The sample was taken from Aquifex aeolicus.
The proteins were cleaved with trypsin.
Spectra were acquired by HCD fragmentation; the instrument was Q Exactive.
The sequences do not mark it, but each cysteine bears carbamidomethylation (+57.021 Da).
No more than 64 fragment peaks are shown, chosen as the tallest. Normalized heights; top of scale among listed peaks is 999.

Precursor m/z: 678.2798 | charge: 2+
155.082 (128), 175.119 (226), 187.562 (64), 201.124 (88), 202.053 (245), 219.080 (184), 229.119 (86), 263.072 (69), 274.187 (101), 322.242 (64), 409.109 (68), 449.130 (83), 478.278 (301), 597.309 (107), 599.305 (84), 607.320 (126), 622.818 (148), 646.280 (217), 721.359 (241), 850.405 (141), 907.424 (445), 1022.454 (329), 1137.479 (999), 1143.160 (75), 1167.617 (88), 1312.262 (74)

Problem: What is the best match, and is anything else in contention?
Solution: AM[Oxidation]DDGENEGFVR (99%)

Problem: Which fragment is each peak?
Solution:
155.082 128 b2-CH4SO
175.119 226 y1
187.562 64 n/a
201.124 88 n/a
202.053 245 n/a
219.080 184 b2
229.119 86 n/a
263.072 69 n/a
274.187 101 y2
322.242 64 n/a
409.109 68 n/a
449.130 83 b4
478.278 301 y4
597.309 107 n/a
599.305 84 n/a
607.320 126 y5
622.818 148 n/a
646.280 217 prec-CH4SO²⁺
721.359 241 y6
850.405 141 y7
907.424 445 y8
1022.454 329 y9
1137.479 999 y10
1143.160 75 n/a
1167.617 88 n/a
1312.262 74 n/a